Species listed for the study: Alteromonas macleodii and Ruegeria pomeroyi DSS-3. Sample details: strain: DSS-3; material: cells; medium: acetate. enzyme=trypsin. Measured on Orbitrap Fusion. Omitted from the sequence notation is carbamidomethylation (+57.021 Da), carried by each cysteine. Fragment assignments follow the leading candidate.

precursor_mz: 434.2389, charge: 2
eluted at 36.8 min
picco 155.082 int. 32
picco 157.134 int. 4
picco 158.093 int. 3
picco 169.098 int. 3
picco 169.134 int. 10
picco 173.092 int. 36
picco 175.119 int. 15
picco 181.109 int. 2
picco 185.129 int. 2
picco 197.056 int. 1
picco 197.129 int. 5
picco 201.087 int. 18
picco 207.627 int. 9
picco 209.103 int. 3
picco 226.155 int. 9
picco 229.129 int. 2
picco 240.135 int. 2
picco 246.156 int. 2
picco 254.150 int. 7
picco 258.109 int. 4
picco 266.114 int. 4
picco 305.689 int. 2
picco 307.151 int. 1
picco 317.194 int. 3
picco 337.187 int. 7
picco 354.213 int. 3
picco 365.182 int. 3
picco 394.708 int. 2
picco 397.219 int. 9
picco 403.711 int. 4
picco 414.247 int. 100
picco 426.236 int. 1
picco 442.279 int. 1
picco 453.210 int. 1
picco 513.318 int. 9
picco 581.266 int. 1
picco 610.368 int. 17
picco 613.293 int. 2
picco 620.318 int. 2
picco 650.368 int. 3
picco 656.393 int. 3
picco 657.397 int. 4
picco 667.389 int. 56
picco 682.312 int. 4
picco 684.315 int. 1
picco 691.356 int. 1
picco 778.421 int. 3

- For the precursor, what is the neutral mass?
  The expression (m/z − 1.00728) × 2 evaluates to 866.463 Da.

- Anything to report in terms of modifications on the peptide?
  No, there is none to report.

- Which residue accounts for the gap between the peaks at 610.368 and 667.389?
  The gap comes to 57.021. The residue that fits is glycine (G), residue mass 57.021.

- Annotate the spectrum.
  175.119 (y_1), 246.156 (y_2), 317.194 (y_3), 414.247 (y_4), 207.627 (y_4²⁺), 513.318 (y_5), 610.368 (y_6), 305.689 (y_6²⁺), 667.389 (y_7), 201.087 (b_2), 258.109 (b_3), 158.093 (y_1-NH3), 229.129 (y_2-NH3), 397.219 (y_4-NH3), 650.368 (y_7-NH3), 778.421 (y_8-H2O), 173.092 (a_2), 155.082 (internal GP), 169.098 (internal PA), 169.134 (internal PV-CO), 197.129 (internal PV), 240.135 (internal PAA), 254.150 (internal GPV)

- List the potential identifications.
  AEGPVPAAR
How sure: secure